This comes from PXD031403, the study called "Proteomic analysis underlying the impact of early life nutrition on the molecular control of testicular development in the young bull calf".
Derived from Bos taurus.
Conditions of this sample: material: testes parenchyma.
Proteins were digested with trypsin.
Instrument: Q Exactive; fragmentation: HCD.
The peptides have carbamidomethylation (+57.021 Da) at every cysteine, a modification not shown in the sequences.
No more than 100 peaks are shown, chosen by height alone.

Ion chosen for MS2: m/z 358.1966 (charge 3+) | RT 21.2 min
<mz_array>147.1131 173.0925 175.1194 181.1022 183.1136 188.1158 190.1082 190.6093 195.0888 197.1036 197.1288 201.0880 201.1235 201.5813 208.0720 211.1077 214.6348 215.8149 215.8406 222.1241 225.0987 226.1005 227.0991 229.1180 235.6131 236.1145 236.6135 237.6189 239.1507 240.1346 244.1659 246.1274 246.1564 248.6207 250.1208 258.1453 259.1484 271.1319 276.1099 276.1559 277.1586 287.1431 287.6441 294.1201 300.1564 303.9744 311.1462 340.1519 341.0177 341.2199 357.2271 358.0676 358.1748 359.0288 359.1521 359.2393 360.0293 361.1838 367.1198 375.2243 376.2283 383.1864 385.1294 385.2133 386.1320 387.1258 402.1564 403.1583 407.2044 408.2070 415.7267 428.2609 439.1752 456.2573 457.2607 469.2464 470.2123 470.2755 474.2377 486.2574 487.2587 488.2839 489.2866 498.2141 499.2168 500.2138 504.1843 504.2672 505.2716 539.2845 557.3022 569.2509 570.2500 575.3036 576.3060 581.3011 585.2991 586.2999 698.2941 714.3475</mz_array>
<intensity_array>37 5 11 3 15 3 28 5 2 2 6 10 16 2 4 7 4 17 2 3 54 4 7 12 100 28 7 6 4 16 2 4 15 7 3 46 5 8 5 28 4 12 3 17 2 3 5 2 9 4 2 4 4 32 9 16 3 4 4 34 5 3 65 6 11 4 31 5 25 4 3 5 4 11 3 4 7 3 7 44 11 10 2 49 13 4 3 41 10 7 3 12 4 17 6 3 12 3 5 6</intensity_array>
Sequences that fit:
#1 VREAEELAR: very likely, 90%
Chemical formula: C44H77N15O16
Precursor error: +0.7 ppm
Matched intensity: 8%
Bond coverage: 5 of 8
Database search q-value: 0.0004
From protein: E3 ubiquitin-protein ligase RNF213 (LOC509283, A0A3Q1LV49)
Precursor neutral mass: 1071.568 Da
Order not fixed by the main ion series: V1-A4
Marked peaks:
- 246.1564: y2
- 585.2991: b5
- 175.1194: y1
- 456.2573: b4
- 488.2839: y4
- 714.3475: b6
- 428.2609: a4
- 239.1507: b2-NH3
- 557.3022: a5
- 586.2999: b5 13C
- 470.2755: y4-H2O
- 457.2607: b4 13C
- 489.2866: y4 13C
Apparently also in the isolation window: SHCIAEVEK (3+), giving y1 147.1131, b2 225.0987, y2 276.1559, y3 375.2243, b3 385.1294, b4 498.2141, y4 504.2672, b5 569.2509, y5 575.3036, b6 698.2941